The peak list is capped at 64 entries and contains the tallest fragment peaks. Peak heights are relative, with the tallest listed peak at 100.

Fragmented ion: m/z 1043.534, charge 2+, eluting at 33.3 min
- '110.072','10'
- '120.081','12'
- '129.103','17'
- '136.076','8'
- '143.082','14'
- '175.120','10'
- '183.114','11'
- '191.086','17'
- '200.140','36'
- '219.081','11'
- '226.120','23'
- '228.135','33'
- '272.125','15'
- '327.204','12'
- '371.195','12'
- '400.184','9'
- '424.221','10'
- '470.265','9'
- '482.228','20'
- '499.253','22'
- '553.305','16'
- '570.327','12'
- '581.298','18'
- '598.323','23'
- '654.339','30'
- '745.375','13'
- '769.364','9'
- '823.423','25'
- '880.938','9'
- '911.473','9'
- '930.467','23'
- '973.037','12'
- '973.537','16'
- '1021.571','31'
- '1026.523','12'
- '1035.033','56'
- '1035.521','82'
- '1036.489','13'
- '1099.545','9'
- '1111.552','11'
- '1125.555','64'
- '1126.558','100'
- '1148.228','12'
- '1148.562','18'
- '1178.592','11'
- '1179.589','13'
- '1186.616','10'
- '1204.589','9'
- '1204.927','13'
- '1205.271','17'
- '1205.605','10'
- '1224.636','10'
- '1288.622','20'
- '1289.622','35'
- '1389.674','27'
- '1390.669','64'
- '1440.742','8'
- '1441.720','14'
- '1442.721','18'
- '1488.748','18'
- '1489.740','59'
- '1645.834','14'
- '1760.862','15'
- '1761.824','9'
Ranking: {"QVVDGVVTYPMKDAFNFR": 0.99}
Modifications: none; Chemical formula: C95H144N24O27S; Calculated monoisotopic mass: 2085.0353 Da; Cleavages seen: 10 of 17; Protein match: Aminotransferase, DegT/DnrJ/EryC1/StrS family (DVU_3005, Q726V1); Residues: 209-226; Measured neutral mass: 2085.053 Da; Stretches of unproven order: Q1-V2, D4-G5, P10-K12, A14-F17
Assigned peaks: 1125.555 -> y9 | 200.140 -> a2 | 228.135 -> b2 | 654.339 -> y5 | 1389.674 -> y11 | 598.323 -> b6 | 499.253 -> b5 | 1288.622 -> y10 | 482.228 -> b5-NH3 | 581.298 -> b6-NH3 | 1488.748 -> y12 | 272.125 -> internal-VDG | 120.081 -> immonium F | 570.327 -> a6 | 371.195 -> internal-VVDG | 327.204 -> b3 | 424.221 -> b4-H2O | 175.120 -> y1 | 769.364 -> y6 | 136.076 -> immonium Y

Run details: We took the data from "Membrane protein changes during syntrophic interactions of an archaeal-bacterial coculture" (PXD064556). Species in the dataset: Nitratidesulfovibrio vulgaris str. Hildenborough and Methanococcus maripaludis S2. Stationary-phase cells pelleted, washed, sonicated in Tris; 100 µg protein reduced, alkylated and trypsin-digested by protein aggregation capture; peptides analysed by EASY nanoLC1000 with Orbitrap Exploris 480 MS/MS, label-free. Recorded for this sample: material: whole cells; medium: CCMA medium, anaerobic, 37 °C; time: stationary phase. The enzyme used for digestion was trypsin. Spectra from Orbitrap Exploris 480, fragmentation method HCD.